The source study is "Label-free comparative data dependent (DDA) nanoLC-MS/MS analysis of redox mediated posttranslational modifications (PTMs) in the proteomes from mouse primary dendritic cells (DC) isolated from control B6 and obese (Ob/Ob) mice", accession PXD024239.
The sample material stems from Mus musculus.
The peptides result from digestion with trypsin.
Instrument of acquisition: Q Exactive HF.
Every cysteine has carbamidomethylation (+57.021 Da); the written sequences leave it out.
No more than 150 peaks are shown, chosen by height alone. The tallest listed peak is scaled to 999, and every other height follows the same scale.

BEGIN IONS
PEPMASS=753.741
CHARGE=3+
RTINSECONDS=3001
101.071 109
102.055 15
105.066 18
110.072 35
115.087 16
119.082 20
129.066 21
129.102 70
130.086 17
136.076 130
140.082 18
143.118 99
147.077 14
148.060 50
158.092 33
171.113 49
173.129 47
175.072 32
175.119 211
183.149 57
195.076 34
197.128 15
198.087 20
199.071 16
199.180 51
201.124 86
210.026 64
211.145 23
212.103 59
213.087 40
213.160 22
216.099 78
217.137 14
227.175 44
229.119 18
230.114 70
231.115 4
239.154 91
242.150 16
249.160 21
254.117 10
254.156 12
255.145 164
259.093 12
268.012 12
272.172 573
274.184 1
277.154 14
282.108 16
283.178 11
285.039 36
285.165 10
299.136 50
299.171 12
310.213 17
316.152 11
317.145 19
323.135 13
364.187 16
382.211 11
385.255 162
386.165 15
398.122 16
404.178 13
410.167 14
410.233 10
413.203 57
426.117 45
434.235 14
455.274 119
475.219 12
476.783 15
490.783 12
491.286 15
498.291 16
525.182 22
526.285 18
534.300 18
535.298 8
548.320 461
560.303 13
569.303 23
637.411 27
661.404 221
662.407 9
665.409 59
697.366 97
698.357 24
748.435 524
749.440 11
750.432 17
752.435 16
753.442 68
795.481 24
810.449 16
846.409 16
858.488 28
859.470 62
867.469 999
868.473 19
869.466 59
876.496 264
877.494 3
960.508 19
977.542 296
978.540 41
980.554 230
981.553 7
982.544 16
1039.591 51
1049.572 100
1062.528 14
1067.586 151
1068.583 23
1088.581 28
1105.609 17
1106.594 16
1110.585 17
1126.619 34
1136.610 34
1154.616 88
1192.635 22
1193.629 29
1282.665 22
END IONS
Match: GIQRPLSDISSQTQSIYIPR 0.99
Modified residues: none | Formula: C98H163N29O32 | Backbone bonds with an ion: 16 of 19 | Organism: Mus musculus | Measured neutral mass: 2258.201 Da | Specificity: one end was not made by the enzyme
Marked peaks:
m/z 101.071: imm Q
m/z 136.076: imm Y
m/z 143.118: a2
m/z 147.077: int SS-CO
m/z 158.092: y1-NH3
m/z 171.113: b2
m/z 173.129: int LS-CO
m/z 175.072: int SS
m/z 175.119: y1
m/z 183.149: int PL-CO
m/z 198.087: int SQ-H2O
m/z 201.124: int LS
m/z 211.145: int PL
m/z 212.103: int QT-H2O
m/z 216.099: int SQ
m/z 229.119: int DI
m/z 230.114: int QT
m/z 231.115: int QT M+1
m/z 242.150: int IQ
m/z 249.160: int IY-CO
m/z 255.145: y2-NH3
m/z 272.172: y2
m/z 277.154: int IY
m/z 285.165: int QR
m/z 299.136: int SQT-H2O
m/z 299.171: b3
m/z 316.152: int LSD
m/z 317.145: int SQT
m/z 364.187: int SIY
m/z 385.255: y3
m/z 404.178: int SSQT
m/z 413.203: int PLSD
m/z 434.235: b8 2+
m/z 455.274: b4
m/z 490.783: b9 2+
m/z 526.285: int PLSDI
m/z 534.300: b10 2+
m/z 548.320: y4
m/z 569.303: b11-NH3 2+
m/z 637.411: a6
m/z 661.404: y5
m/z 662.407: y5 M+1
m/z 665.409: b6
m/z 748.435: y6
m/z 749.440: y6 M+1
m/z 858.488: y7-H2O
m/z 859.470: y7-NH3
m/z 867.469: b8
m/z 868.473: b8 M+1
m/z 876.496: y7
m/z 877.494: y7 M+1
m/z 960.508: y8-NH3
m/z 977.542: y8
m/z 978.540: y8 M+1
m/z 980.554: b9
m/z 981.553: b9 M+1
m/z 1039.591: a10
m/z 1049.572: b10-H2O
m/z 1067.586: b10
m/z 1068.583: b10 M+1
m/z 1088.581: y9-NH3
m/z 1105.609: y9
m/z 1126.619: a11
m/z 1136.610: b11-H2O
m/z 1154.616: b11
m/z 1192.635: y10
m/z 1193.629: y10 M+1
m/z 1282.665: b12